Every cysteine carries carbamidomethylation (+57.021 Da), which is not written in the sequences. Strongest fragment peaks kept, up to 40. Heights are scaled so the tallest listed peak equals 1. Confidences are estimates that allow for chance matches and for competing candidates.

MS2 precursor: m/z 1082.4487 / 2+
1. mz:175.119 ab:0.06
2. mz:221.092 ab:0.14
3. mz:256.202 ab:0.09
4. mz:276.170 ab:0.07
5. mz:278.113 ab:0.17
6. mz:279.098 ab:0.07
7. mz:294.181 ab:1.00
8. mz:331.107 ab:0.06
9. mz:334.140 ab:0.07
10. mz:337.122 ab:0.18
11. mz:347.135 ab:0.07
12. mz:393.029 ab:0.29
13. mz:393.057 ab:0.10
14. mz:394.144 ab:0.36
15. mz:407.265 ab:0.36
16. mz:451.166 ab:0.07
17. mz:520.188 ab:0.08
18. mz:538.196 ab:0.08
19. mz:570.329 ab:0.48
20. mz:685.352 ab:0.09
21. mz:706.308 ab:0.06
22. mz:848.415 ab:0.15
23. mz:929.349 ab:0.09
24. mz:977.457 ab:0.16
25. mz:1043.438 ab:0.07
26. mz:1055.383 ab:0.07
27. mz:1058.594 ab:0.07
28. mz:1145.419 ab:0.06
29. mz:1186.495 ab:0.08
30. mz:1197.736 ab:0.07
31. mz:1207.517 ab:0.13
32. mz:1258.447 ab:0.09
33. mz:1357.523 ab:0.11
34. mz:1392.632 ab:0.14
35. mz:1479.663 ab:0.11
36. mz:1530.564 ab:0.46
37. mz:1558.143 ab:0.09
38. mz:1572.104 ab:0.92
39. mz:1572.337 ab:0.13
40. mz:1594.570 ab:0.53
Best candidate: [Acetyl]-MYGGSM[Oxidation]SGKDDEYDYLFK
Estimated probability: 99%
Mods: acetylation on the N-terminus and oxidation on M6 | Formula: C95H134N20O34S2 | Calculated mass: 2162.8813 Da | Cleavages seen: 13 of 17 | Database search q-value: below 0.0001 | Order taken from the database: M1-Y2, G8-K9, F17-K18
Fragment matches:
m/z 294.181: y2
m/z 1594.570: b14
m/z 570.329: y4
m/z 1530.564: b14-CH4SO
m/z 394.144: b3
m/z 407.265: y3
m/z 337.122: b2
m/z 278.113: internal YGG
m/z 977.457: y7
m/z 848.415: y6
m/z 1392.632: y11
m/z 221.092: internal YG
m/z 1207.517: y9
m/z 1479.663: y12
m/z 685.352: y5
m/z 538.196: b5
m/z 520.188: b5-H2O
m/z 276.170: y2-H2O
m/z 279.098: internal YD
m/z 451.166: b4
m/z 1055.383: b10-NH3

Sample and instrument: The biological material was derived from Schistosoma mansoni. Conditions of this sample: material: esophageal fragment; time: adult, 45 days after mouse infection. The enzyme used for digestion was trypsin.